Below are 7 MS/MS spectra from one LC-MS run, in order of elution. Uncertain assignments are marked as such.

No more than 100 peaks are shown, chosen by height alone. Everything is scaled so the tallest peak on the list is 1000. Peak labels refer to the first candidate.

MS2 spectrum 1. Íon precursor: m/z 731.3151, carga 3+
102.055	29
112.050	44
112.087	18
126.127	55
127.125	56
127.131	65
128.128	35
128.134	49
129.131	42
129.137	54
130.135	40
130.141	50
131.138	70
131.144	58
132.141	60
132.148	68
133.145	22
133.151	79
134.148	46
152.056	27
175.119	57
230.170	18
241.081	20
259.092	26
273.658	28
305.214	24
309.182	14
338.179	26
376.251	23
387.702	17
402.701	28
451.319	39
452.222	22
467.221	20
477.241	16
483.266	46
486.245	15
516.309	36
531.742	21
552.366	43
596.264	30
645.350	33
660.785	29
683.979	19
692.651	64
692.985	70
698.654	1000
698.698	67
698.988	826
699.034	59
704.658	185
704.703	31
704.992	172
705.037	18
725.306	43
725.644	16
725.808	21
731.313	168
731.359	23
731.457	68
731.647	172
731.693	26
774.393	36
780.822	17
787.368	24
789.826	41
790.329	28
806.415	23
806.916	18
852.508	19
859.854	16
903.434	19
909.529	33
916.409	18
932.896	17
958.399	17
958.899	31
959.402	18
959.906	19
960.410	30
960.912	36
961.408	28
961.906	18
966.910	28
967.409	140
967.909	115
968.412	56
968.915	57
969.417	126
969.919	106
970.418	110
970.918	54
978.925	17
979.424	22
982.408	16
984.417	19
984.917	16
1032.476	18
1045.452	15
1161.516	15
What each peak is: y1 at 175.119 | y4^2 at 273.658 | y5^2 at 338.179 | y6^2 at 402.701 | y7^2 at 467.221 | y8^2 at 531.742 | y9^2 at 596.264 | y10^2 at 660.785 | y11^2 at 725.306 | y12^2 at 789.826 | b1 at 376.251 | y6-NH3 at 787.368 | y7-NH3 at 916.409 | y8-NH3 at 1045.452 | y12-H2O^2 at 780.822 | y14-H3PO4^2 at 859.854 | b3-H3PO4 at 516.309 | b4-H3PO4 at 645.350 | b5-H3PO4 at 774.393 | b6-H3PO4 at 903.434 | b7-H3PO4 at 1032.476 | b8-H3PO4 at 1161.516 | p-H3PO4^3 at 698.654 | p^3 at 731.313 | int(EE-H2O) at 241.081 | int(EE) at 259.092 | immonium E at 102.055 | immonium R-NH3 at 112.087 | cleaved tag at 305.214 | tag reporter at 126.127 | tag reporter at 127.125 | tag reporter at 127.131 | tag reporter at 128.128 | tag reporter at 128.134 | tag reporter at 129.131 | tag reporter at 129.137 | tag reporter at 130.135 | tag reporter at 130.141 | tag reporter at 131.138 | tag reporter at 131.144 | tag reporter at 132.141 | tag reporter at 132.148 | tag reporter at 133.145 | tag reporter at 133.151 | tag reporter at 134.148 | p-H3PO4^3 13C at 698.988 | y11^2 13C at 725.808 | p^3 13C at 731.647 | y12^2 13C at 790.329
ID: (+304.21)-AGT(+79.97)EEEEEEEEQSRR
Posterior probability: 0.98
Not ruled out: none
Explained intensity: 62%

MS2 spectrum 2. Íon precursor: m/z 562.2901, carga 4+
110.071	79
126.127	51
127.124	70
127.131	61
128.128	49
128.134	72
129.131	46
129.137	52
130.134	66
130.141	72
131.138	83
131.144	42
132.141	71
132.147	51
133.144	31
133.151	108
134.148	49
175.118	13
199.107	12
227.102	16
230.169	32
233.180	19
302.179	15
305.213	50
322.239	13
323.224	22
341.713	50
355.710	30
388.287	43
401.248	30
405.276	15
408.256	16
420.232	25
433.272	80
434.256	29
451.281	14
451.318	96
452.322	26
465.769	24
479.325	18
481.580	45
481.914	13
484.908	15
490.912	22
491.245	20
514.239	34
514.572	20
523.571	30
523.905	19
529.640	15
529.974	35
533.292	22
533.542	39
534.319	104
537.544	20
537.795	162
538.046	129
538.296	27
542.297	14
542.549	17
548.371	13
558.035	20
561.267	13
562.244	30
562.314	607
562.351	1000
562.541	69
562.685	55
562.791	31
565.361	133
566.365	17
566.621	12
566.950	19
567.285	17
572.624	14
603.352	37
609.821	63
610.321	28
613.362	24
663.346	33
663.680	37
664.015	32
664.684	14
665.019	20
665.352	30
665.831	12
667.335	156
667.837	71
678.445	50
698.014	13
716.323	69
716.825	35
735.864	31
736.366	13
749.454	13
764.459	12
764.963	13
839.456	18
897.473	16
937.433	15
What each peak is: y1 at 451.318 | y2 at 565.361 | y3 at 678.445 | y4^2 at 408.256 | y5^2 at 465.769 | b10^2 at 716.323 | b11^3 at 523.571 | y9-NH3^2 at 665.831 | b5-H3PO4^2 at 401.248 | b9-H3PO4^2 at 609.821 | b10-H3PO4^2 at 667.335 | b11-H3PO4^2 at 735.864 | p-H3PO4^4 at 537.795 | p-NH3^4 at 558.035 | immonium H at 110.071 | cleaved tag at 305.213 | tag reporter at 126.127 | tag reporter at 127.124 | tag reporter at 127.131 | tag reporter at 128.128 | tag reporter at 128.134 | tag reporter at 129.131 | tag reporter at 129.137 | tag reporter at 130.134 | tag reporter at 130.141 | tag reporter at 131.138 | tag reporter at 131.144 | tag reporter at 132.141 | tag reporter at 132.147 | tag reporter at 133.144 | tag reporter at 133.151 | tag reporter at 134.148 | y1 13C at 452.322 | b11^3 13C at 523.905 | p-H3PO4^4 13C at 538.046 | p-H3PO4^4 13C2 at 538.296 | y2 13C at 566.365 | b9-H3PO4^2 13C at 610.321 | b10-H3PO4^2 13C at 667.837 | b10^2 13C at 716.825 | b11-H3PO4^2 13C at 736.366
ID: (+304.21)-RSLAS(+79.97)QSSDDHLNK(+304.21)
Posterior probability: 0.70
Not ruled out: (+304.21)-RS(+79.97)LASQSSDDHLNK(+304.21) (0.25)
Localization is not certain.

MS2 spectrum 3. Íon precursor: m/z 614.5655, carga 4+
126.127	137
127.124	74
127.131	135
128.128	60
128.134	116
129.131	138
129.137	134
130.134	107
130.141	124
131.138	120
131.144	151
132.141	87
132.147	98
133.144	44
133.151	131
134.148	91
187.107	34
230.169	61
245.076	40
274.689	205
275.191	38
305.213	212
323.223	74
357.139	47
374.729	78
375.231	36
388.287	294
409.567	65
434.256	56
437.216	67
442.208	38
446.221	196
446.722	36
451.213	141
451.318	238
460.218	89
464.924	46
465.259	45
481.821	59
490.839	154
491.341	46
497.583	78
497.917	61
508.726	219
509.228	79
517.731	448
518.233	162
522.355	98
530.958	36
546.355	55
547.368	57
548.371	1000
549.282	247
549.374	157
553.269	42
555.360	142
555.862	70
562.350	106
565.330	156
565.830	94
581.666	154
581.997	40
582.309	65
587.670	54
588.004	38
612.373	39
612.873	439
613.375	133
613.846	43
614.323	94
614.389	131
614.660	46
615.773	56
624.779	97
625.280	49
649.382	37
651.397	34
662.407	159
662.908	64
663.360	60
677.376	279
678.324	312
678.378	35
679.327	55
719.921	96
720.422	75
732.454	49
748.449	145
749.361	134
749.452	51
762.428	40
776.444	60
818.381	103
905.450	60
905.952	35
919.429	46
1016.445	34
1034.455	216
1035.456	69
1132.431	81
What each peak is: y1 at 451.318 | y2 at 548.371 | y2^2 at 274.689 | y3^2 at 490.839 | y4^2 at 555.360 | y5^2 at 612.873 | y6^2 at 662.407 | y7^2 at 719.921 | b1 at 434.256 | b2 at 549.282 | b3 at 678.324 | b4 at 749.361 | b7 at 1132.431 | y4-H2O^2 at 546.355 | b5-H3PO4 at 818.381 | b6-H3PO4 at 919.429 | b7-H3PO4 at 1034.455 | b11-H3PO4^2 at 905.450 | int(DE) at 245.076 | int(EK(+304.21)) at 562.350 | int(DEK(+304.21)) at 677.376 | int(VDEK(+304.21)) at 776.444 | cleaved tag at 305.213 | tag reporter at 126.127 | tag reporter at 127.124 | tag reporter at 127.131 | tag reporter at 128.128 | tag reporter at 128.134 | tag reporter at 129.131 | tag reporter at 129.137 | tag reporter at 130.134 | tag reporter at 130.141 | tag reporter at 131.138 | tag reporter at 131.144 | tag reporter at 132.141 | tag reporter at 132.147 | tag reporter at 133.144 | tag reporter at 133.151 | tag reporter at 134.148 | y2^2 13C at 275.191 | y3^2 13C at 491.341 | y2 13C at 549.374 | y4^2 13C at 555.862 | y5^2 13C at 613.375 | y6^2 13C at 662.908 | int(DEK(+304.21)) 13C at 678.378 | b3 13C at 679.327 | y7^2 13C at 720.422 | b11-H3PO4^2 13C at 905.952 | b7-H3PO4 13C at 1035.456
ID: (+304.21)-EDEAS(+79.97)TDVDEK(+304.21)PK(+304.21)
Posterior probability: 0.80
Not ruled out: (+304.21)-EDEAST(+79.97)DVDEK(+304.21)PK(+304.21) (0.20)
Localization is not certain.

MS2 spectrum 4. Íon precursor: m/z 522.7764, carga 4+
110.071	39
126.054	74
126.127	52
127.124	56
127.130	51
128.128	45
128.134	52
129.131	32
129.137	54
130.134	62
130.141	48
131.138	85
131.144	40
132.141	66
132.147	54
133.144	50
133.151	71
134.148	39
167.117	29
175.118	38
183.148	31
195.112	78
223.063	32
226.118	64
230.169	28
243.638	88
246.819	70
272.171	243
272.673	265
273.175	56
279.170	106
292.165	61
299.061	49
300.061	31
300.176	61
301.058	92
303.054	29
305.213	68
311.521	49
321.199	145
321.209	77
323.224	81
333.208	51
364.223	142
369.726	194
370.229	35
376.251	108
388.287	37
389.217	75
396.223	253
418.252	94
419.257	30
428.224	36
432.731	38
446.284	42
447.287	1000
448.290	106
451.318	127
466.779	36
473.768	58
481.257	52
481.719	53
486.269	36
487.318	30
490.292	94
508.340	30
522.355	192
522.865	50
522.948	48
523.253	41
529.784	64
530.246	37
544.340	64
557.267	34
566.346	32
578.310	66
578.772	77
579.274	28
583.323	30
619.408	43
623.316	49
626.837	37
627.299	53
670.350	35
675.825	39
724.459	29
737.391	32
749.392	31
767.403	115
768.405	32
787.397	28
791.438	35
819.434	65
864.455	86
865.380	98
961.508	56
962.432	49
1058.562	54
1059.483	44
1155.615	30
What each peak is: y1 at 175.118 | y2 at 272.171 | y7 at 865.380 | y8 at 962.432 | y8^2 at 481.719 | y9 at 1059.483 | y9^2 at 530.246 | y10^2 at 578.772 | y11^2 at 627.299 | y12^2 at 675.825 | b1 at 376.251 | b2 at 447.287 | b3 at 544.340 | y4-H3PO4 at 428.224 | y5-H3PO4 at 557.267 | y6-H3PO4 at 670.350 | y7-H3PO4 at 767.403 | y8-H3PO4 at 864.455 | y8-H3PO4^2 at 432.731 | y9-H3PO4 at 961.508 | y9-H3PO4^2 at 481.257 | y10-H3PO4 at 1058.562 | y10-H3PO4^2 at 529.784 | y11-H3PO4 at 1155.615 | y11-H3PO4^2 at 578.310 | y12-H3PO4^2 at 626.837 | int(PP-CO) at 167.117 | int(PP) at 195.112 | int(PPP) at 292.165 | int(PPPP) at 389.217 | int(PPPPP) at 486.269 | int(PPPPPP) at 583.323 | cleaved tag at 305.213 | tag reporter at 126.127 | tag reporter at 127.124 | tag reporter at 127.130 | tag reporter at 128.128 | tag reporter at 128.134 | tag reporter at 129.131 | tag reporter at 129.137 | tag reporter at 130.134 | tag reporter at 130.141 | tag reporter at 131.138 | tag reporter at 131.144 | tag reporter at 132.141 | tag reporter at 132.147 | tag reporter at 133.144 | tag reporter at 133.151 | tag reporter at 134.148 | y2 13C at 273.175 | b2 13C at 448.290 | y10^2 13C at 579.274 | y7-H3PO4 13C at 768.405
ID: (+304.21)-AAPPPPPPPPPLESS(+79.97)PR
Posterior probability: 0.85
Not ruled out: (+304.21)-AAPPPPPPPPPLES(+79.97)SPR (0.10)
Localization is not certain.
Explained intensity: 55%

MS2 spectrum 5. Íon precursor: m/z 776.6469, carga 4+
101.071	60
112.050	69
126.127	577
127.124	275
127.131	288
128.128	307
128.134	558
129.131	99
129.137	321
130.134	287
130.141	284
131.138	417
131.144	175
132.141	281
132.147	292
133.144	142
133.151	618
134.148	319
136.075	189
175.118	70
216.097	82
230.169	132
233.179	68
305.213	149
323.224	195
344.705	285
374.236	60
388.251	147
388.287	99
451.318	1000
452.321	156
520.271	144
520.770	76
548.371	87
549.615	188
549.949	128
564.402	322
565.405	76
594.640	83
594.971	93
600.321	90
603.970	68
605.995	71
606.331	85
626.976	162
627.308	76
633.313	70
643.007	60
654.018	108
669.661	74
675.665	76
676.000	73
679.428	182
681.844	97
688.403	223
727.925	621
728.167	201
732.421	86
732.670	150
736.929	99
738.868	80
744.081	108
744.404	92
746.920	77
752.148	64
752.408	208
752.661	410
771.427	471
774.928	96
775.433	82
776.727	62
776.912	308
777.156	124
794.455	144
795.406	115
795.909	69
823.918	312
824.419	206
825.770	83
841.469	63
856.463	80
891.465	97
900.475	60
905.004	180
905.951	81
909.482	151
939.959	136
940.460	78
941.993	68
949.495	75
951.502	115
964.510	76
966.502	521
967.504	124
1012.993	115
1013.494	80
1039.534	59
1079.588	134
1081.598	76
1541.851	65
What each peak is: y1 at 451.318 | y2 at 564.402 | y3 at 679.428 | y4 at 794.455 | y5 at 909.482 | y6 at 966.502 | y7 at 1079.588 | b6 at 1039.534 | b6^2 at 520.271 | b9^2 at 681.844 | b11^2 at 738.868 | b12^2 at 795.406 | b13^2 at 823.918 | b13^3 at 549.615 | b14^3 at 603.970 | b16^2 at 1012.993 | b16^3 at 675.665 | y5-H2O at 891.465 | b4-H3PO4 at 688.403 | b4-H3PO4^2 at 344.705 | b13-H3PO4^2 at 774.928 | b14-H3PO4^2 at 856.463 | b15-H2O^2 at 939.959 | p-H3PO4^4 at 752.148 | int(SQ) at 216.097 | immonium Q at 101.071 | immonium Y at 136.075 | cleaved tag at 305.213 | tag reporter at 126.127 | tag reporter at 127.124 | tag reporter at 127.131 | tag reporter at 128.128 | tag reporter at 128.134 | tag reporter at 129.131 | tag reporter at 129.137 | tag reporter at 130.134 | tag reporter at 130.141 | tag reporter at 131.138 | tag reporter at 131.144 | tag reporter at 132.141 | tag reporter at 132.147 | tag reporter at 133.144 | tag reporter at 133.151 | tag reporter at 134.148 | y1 13C at 452.321 | b6^2 13C at 520.770 | b13^3 13C at 549.949 | y2 13C at 565.405 | b16^3 13C at 676.000 | b13-H3PO4^2 13C at 775.433 | b12^2 13C at 795.909 | b13^2 13C at 824.419 | b15-H2O^2 13C at 940.460 | y6 13C at 967.504 | b16^2 13C at 1013.494
ID: (+304.21)-RGTS(+79.97)PRPPEGGLGYSQLGDDDLK(+304.21)
Posterior probability: 0.95
Not ruled out: none
Explained intensity: 66%

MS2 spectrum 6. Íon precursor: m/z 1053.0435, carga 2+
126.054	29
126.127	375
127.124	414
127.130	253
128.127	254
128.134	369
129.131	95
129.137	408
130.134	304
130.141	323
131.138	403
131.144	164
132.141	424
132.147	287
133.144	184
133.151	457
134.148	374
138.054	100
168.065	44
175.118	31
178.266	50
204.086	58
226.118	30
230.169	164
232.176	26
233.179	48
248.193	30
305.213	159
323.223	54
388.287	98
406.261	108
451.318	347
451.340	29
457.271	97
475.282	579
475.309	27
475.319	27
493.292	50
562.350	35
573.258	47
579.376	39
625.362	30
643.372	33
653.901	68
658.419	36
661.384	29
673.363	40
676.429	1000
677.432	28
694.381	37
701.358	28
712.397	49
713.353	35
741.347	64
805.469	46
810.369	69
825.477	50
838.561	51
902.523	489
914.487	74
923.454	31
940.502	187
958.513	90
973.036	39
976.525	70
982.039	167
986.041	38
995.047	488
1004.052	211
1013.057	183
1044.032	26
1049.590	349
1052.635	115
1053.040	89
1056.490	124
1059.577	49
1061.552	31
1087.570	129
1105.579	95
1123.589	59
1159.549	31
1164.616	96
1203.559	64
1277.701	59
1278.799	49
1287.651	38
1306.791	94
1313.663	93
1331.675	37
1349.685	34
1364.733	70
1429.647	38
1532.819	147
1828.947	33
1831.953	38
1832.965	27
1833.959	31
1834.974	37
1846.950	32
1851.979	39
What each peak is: y1 at 451.318 | y2 at 579.376 | y3 at 676.429 | y4 at 805.469 | y5 at 902.523 | y6 at 1049.590 | y7 at 1164.616 | y8 at 1277.701 | y9 at 1364.733 | y11 at 1532.819 | b1 at 406.261 | b2 at 573.258 | b4 at 741.347 | b7 at 1056.490 | b8 at 1203.559 | b10 at 1429.647 | y2-NH3 at 562.350 | y3-H2O at 658.419 | b2-H3PO4 at 475.282 | b4-H3PO4 at 643.372 | b5-H2O at 810.369 | b6-H2O at 923.454 | b7-H3PO4 at 958.513 | b8-H3PO4 at 1105.579 | b10-H3PO4 at 1331.675 | a4 at 713.353 | p-H3PO4^2 at 1004.052 | p-H2O^2 at 1044.032 | p^2 at 1053.040 | int(PQ) at 226.118 | cleaved tag at 305.213 | tag reporter at 126.127 | tag reporter at 127.124 | tag reporter at 127.130 | tag reporter at 128.127 | tag reporter at 128.134 | tag reporter at 129.131 | tag reporter at 129.137 | tag reporter at 130.134 | tag reporter at 130.141 | tag reporter at 131.138 | tag reporter at 131.144 | tag reporter at 132.141 | tag reporter at 132.147 | tag reporter at 133.144 | tag reporter at 133.151 | tag reporter at 134.148 | y3 13C at 677.432
ID: (+304.21)-TS(+79.97)PASLDFPEPQK(+304.21)
Posterior probability: 0.99
Not ruled out: none
Explained intensity: 73%

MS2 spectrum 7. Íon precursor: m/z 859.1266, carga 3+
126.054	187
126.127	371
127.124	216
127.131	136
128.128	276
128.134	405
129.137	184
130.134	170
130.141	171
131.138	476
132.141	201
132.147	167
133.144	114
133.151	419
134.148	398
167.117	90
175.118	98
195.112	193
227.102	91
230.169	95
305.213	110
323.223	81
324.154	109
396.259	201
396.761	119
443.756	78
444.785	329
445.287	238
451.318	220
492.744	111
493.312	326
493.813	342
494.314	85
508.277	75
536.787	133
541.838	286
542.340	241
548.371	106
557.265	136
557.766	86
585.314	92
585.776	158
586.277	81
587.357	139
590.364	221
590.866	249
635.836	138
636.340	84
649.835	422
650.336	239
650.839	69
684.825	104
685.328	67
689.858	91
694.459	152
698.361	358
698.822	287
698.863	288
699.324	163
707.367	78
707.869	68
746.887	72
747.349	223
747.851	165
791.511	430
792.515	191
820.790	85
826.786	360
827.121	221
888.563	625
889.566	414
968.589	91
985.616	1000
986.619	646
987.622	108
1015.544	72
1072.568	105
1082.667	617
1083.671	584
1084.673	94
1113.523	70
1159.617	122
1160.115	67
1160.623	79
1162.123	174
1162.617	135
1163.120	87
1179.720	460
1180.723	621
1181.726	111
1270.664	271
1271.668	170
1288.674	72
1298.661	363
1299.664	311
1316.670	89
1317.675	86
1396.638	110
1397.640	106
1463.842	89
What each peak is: y1 at 175.118 | y6 at 694.459 | y7 at 791.511 | y7^2 at 396.259 | y8 at 888.563 | y8^2 at 444.785 | y9 at 985.616 | y9^2 at 493.312 | y10 at 1082.667 | y10^2 at 541.838 | y11 at 1179.720 | y11^2 at 590.364 | b6^2 at 492.744 | b7 at 1113.523 | b7^2 at 557.265 | b8^2 at 585.776 | b10 at 1396.638 | b10^2 at 698.822 | b11^2 at 747.349 | y9-NH3 at 968.589 | b3-H3PO4 at 587.357 | b6-H3PO4^2 at 443.756 | b7-H3PO4 at 1015.544 | b7-H3PO4^2 at 508.277 | b8-H3PO4 at 1072.568 | b8-H3PO4^2 at 536.787 | b9-H3PO4^2 at 585.314 | b10-H3PO4 at 1298.661 | b10-H3PO4^2 at 649.835 | b11-H3PO4^2 at 698.361 | b12-H3PO4^2 at 746.887 | int(PP-CO) at 167.117 | int(PP) at 195.112 | int(PE) at 227.102 | int(PEP) at 324.154 | cleaved tag at 305.213 | tag reporter at 126.127 | tag reporter at 127.124 | tag reporter at 127.131 | tag reporter at 128.128 | tag reporter at 128.134 | tag reporter at 129.137 | tag reporter at 130.134 | tag reporter at 130.141 | tag reporter at 131.138 | tag reporter at 132.141 | tag reporter at 132.147 | tag reporter at 133.144 | tag reporter at 133.151 | tag reporter at 134.148 | y7^2 13C at 396.761 | y8^2 13C at 445.287 | y9^2 13C at 493.813 | y9^2 13C2 at 494.314 | y10^2 13C at 542.340 | b7^2 13C at 557.766 | b8^2 13C at 586.277 | y11^2 13C at 590.866 | b10-H3PO4^2 13C at 650.336 | b10-H3PO4^2 13C2 at 650.839 | b11-H3PO4^2 13C at 698.863 | b10^2 13C at 699.324 | b11^2 13C at 747.851 | y7 13C at 792.515 | y8 13C at 889.566 | y9 13C at 986.619 | y9 13C2 at 987.622 | y10 13C at 1083.671 | y10 13C2 at 1084.673 | y11 13C at 1180.723 | y11 13C2 at 1181.726 | b10-H3PO4 13C at 1299.664 | b10 13C at 1397.640
ID: (+304.21)-RGS(+79.97)LGEEGPEPPPPPPLPLVR
Posterior probability: 0.98
Not ruled out: none
Explained intensity: 84%

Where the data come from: Digestion: trypsin. Fragmentation: HCD.